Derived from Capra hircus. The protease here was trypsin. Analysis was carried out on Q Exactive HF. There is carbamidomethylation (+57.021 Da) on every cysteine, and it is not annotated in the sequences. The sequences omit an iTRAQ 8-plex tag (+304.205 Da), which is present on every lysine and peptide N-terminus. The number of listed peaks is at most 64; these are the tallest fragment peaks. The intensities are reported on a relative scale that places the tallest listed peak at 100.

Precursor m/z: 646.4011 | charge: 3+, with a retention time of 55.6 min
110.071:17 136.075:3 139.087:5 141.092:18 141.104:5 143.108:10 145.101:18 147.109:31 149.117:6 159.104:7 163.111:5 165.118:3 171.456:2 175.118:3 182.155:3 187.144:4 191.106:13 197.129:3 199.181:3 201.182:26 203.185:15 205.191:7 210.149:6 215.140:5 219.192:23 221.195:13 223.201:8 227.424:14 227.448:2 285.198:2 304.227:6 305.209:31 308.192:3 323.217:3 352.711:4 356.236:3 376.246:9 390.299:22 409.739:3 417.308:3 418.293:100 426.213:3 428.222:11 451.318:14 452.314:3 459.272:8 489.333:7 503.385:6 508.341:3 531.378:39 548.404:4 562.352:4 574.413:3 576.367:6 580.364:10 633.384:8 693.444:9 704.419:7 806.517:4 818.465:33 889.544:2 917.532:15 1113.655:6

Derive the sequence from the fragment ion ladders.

The precursor, m/z 646.4011 with charge state 3+, has neutral mass 1936.181 Da.

y ladder, starting at 19.018 for water plus a proton, read from the C-terminus:
y1 451.318: +432.300 = K(+304.21)
y2 580.364: +129.046 = E
y3 693.444: +113.080 = L/I
y4 806.517: +113.073 = L/I
Interval from the last y ion to the full peptide (MH+): 1130.67 = a gap (residues unknown)

b ions read from the N-terminal end; the starting point is a proton (1.007):
b1 376.246: +375.239 = A with the terminal +304.21
b2 489.333: +113.087 = L/I
b3 576.367: +87.034 = S
b4 633.384: +57.017 = G
b5 704.419: +71.035 = A
b6 818.465: +114.046 = N
b7 917.532: +99.067 = V

The complement of y 806.517 lies 214.15 from b 917.532: perhaps L/I + T (order unknown)

These singly charged ions give only part of the sequence: ALSGANV(214.15 Da)LLEK. Any L could be I.

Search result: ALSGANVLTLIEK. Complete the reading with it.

214.15: LT, 214.132 by calculation
Peptide mass: 1936.182 Da (calculated).

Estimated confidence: 99%
Annotated peaks: 451.318 is y1; 580.364 is y2; 693.444 is y3; 806.517 is y4; 376.246 is b1; 489.333 is b2; 576.367 is b3; 633.384 is b4; 704.419 is b5; 818.465 is b6; 917.532 is b7; 562.352 is y2-18; 1113.655 is b9-18; 889.544 is a7